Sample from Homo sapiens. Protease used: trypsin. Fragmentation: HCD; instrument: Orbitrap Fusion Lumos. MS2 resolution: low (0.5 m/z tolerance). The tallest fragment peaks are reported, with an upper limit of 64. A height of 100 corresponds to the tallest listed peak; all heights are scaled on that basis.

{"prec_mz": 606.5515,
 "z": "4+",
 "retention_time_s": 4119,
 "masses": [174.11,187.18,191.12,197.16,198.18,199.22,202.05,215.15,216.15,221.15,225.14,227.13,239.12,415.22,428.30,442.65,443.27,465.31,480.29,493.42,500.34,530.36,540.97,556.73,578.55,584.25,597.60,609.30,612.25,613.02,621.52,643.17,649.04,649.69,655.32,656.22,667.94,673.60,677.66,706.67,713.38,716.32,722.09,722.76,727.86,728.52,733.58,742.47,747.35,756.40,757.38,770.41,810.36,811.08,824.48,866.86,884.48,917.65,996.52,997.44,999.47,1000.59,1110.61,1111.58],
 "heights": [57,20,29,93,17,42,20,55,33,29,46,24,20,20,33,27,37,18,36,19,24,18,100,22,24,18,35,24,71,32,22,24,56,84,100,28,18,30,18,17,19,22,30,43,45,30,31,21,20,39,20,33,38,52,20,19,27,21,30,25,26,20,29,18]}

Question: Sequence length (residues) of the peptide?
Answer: Residues: 19.

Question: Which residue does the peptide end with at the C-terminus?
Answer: K = lysine.

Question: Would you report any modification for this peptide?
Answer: Yes, modified as follows: dioxidation on W3.

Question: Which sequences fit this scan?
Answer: ELW(diox)ETLHQLEIDKFEFGEK
Match probability: 85%

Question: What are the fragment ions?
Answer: 540.97 [y13+++], 655.32 [y16+++], 612.25 [y15+++], 215.15 [a2], 225.14 [b2-H2O], 727.86 [y17+++], 756.40 [y6], 810.36 [y13++], 480.29 [y4], 770.41 [b12++], 884.48 [y7], 999.47 [y8], 609.30 [y5], 500.34 [y8++], 578.55 [y14+++], 621.52 [y10++], 556.73 [y9++ or b13+++], 917.65 [y15++], 757.38 [y6 iso1], 1000.59 [y8 iso1], 866.86 [y14++]

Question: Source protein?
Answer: Troponin T, fast skeletal muscle (TNNT3, P45378), residues 213 to 231.